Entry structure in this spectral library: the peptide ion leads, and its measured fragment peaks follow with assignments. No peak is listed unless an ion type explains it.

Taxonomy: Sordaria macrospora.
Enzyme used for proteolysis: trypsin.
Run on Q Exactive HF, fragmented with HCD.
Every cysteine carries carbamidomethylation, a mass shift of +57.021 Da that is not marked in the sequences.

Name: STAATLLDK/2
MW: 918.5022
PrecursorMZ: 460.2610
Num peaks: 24
84.082 51 imm. K-NH3
86.097 76 imm. L/I
129.102 79 y1-H2O+
130.086 16 y1-NH3+
143.082 93 internal-AA
145.097 16 internal-TA-CO
147.113 77 y1+
161.093 100 a2+
171.077 82 b2-H2O+
173.092 30 internal-TA
187.145 13 internal-TL-CO
189.088 69 b2+
215.140 10 internal-TL
242.113 46 b3-H2O+
244.129 40 y2-H2O+
262.141 54 y2+
328.224 8 internal-TLL
357.213 13 y3-H2O+
375.222 39 y3+
470.294 8 y4-H2O+
488.309 16 y4+
589.356 31 y5+
660.393 34 y6+
731.427 48 y7+
Assignment confidence: 99%

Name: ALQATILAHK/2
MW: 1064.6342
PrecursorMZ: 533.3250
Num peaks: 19
84.045 35 imm. Q-NH3
84.082 11 imm. K-NH3
86.097 85 imm. L/I
101.071 51 imm. Q
110.072 29 imm. H
129.103 11 y1-H2O+
157.134 100 a2+
185.129 31 b2+
209.104 9 internal-AH
266.160 14 y2-H2O+
284.171 38 y2+
313.189 28 b3+
355.209 26 y3+
468.293 13 y4+
682.423 34 y6+
753.461 33 y7+
863.510 8 y8-H2O+
864.497 10 y8-NH3+
881.512 9 y8+
Assignment confidence: 99%

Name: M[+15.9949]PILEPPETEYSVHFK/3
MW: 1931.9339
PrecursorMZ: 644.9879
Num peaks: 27
136.076 41 imm. Y
181.097 25 b2-CH4SO+
183.150 11 internal-PI-CO
199.109 8 internal-EP-CO
211.144 9 internal-PI
227.103 27 internal-EP
243.136 8 internal-LE
245.094 14 b2+
257.139 7 internal-HF-CO
276.169 9 y2-H2O+
285.135 28 internal-HF
294.183 56 y2+
340.170 8 b3-H2O+
358.179 33 b3+
407.264 8 b4-CH4SO+
431.241 61 y3+
471.263 14 b4+
536.308 25 b5-CH4SO+
582.286 14 b5-H2O+
600.308 100 b5+
617.340 39 y5+
633.361 10 b6-CH4SO+
697.357 31 b6+
780.413 52 y6+
909.443 11 y7+
1010.494 35 y8+
1333.618 8 y11+
Assignment confidence: 99%